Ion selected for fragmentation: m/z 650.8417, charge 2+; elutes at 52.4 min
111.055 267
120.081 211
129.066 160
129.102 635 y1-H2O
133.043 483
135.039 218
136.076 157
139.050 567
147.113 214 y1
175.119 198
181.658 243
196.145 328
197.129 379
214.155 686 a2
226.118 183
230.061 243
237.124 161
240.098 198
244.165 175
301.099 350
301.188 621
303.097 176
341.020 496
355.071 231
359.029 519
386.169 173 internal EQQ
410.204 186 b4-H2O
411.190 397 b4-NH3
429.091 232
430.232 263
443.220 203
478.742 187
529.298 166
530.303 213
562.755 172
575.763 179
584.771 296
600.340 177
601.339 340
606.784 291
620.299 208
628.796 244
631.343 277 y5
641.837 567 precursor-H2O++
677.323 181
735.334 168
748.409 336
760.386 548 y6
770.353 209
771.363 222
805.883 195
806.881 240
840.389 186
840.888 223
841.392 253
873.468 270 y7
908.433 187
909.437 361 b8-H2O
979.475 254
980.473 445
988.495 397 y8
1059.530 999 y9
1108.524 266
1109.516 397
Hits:
- QIADLEEQQVK 99%
Elemental formula: C55H93N15O21
Monoisotopic mass: 1299.6670 Da
Mass error: +1.4 ppm
Matched intensity: 30%
Bonds covered: 6 of 10
Protein: Possible conserved membrane protein (Rv1024, P96376)
Location: 124-134
Measured neutral mass: 1299.669 Da

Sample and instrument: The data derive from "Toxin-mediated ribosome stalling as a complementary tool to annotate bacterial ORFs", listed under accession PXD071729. The material is from Mycobacterium tuberculosis H37Rv. The proteins were cleaved with trypsin. Spectra were acquired on Orbitrap Eclipse.